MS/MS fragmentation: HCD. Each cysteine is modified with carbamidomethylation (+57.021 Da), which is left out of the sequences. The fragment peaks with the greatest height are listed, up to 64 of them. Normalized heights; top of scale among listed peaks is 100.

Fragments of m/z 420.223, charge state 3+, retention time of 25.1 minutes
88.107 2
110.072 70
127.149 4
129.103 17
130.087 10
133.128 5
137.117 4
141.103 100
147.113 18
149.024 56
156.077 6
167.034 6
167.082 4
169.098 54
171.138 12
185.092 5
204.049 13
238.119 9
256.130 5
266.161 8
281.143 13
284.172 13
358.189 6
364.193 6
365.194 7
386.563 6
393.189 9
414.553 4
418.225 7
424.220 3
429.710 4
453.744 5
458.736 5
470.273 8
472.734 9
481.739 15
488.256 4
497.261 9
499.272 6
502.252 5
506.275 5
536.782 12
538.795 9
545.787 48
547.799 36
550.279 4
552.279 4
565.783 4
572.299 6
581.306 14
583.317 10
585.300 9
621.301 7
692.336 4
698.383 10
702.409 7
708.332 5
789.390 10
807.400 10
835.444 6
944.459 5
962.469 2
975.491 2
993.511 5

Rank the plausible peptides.
PAPSAHLDSVHK
Confidence: confident
Runners-up: nothing close

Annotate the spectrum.
147.11 [y1]; 284.17 [y2]; 470.27 [y4]; 585.30 [y5]; 698.38 [y6]; 835.44 [y7]; 418.23 [y7^2]; 453.74 [y8^2]; 993.51 [y9]; 497.26 [y9^2]; 545.79 [y10^2]; 364.19 [y10^3]; 581.31 [y11^2]; 169.10 [b2]; 424.22 [b5]; 281.14 [b6^2]; 789.39 [b8]; 975.49 [b10]; 129.10 [y1-H2O]; 130.09 [y1-NH3]; 266.16 [y2-H2O]; 536.78 [y10-H2O^2]; 572.30 [y11-H2O^2]; 429.71 [b9-H2O^2]; 141.10 [a2]; 414.55 [parent-NH3^3]; 167.08 [PS-H2O internal]; 185.09 [PS internal]; 238.12 [APS-H2O internal]; 256.13 [APS internal]; 393.19 [PSAH internal]; 506.28 [PSAHL internal]; 621.30 [PSAHLD internal]; 110.07 [H immonium]